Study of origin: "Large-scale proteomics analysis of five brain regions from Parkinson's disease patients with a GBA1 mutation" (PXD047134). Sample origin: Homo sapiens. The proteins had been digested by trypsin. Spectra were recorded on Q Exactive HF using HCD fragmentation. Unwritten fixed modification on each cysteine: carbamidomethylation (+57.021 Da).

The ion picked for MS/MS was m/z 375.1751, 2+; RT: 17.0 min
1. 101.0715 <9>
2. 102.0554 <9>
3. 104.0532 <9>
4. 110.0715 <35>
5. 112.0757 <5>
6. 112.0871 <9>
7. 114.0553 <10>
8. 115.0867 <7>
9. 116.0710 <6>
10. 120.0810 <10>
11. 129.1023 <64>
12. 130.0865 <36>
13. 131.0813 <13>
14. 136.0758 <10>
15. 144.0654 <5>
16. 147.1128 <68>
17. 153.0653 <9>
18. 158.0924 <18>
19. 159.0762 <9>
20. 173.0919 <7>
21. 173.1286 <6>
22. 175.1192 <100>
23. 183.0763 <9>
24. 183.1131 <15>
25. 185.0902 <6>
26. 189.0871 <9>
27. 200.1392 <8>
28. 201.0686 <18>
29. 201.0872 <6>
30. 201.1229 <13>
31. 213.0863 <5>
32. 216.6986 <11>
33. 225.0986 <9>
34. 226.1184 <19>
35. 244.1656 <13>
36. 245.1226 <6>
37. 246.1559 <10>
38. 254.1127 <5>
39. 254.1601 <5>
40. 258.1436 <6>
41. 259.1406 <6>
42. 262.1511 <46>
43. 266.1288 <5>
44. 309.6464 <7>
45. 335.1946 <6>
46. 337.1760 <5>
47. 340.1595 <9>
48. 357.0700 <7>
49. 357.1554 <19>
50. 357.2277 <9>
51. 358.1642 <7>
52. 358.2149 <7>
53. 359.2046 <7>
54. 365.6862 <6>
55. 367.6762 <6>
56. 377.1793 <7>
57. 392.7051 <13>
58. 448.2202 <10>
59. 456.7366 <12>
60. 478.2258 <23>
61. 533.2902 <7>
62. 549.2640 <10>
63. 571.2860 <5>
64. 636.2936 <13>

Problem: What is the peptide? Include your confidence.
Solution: (+42.01)-ASATDSR 99%

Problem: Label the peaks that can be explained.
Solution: 175.12 y1 | 262.15 y2 | 377.18 y3 | 478.23 y4 | 549.26 y5 | 636.29 y6 | 114.06 b1 | 201.09 b2 | 158.09 y1-NH3 | 245.12 y2-NH3 | 266.13 y5-H2O++ | 309.65 y6-H2O++ | 183.08 b2-H2O | 254.11 b3-H2O | 173.09 a2 | 112.09 immonium R-NH3

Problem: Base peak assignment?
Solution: Peak m/z 175.1192 -> y1: the last residue (R), charge 1+.